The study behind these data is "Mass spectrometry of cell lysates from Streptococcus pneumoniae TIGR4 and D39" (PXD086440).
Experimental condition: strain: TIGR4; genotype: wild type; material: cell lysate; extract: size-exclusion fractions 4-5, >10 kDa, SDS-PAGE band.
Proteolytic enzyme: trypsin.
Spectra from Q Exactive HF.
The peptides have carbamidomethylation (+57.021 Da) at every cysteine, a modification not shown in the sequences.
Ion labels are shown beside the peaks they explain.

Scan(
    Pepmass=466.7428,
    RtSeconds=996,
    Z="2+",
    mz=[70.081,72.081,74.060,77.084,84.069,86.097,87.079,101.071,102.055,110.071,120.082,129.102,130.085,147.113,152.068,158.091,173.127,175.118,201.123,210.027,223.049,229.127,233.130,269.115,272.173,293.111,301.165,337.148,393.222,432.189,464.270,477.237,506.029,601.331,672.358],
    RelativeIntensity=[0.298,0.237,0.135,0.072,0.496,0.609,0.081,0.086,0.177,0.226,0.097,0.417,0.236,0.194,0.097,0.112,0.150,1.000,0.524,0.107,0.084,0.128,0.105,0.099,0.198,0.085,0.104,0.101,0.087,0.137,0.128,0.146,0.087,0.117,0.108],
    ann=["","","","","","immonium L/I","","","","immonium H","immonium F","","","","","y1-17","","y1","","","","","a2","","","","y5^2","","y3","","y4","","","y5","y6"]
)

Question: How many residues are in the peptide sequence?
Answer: A total of 8 residues.

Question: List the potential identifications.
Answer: M[Oxidation]LAHAAFR 0.99

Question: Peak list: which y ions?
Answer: y1, y3, y4, y5 and y6.

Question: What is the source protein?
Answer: Dihydrolipoyl dehydrogenase (lpdA, A0A0H2ZLP5, Streptococcus pneumoniae), residues 410 to 417.

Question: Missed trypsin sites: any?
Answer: No.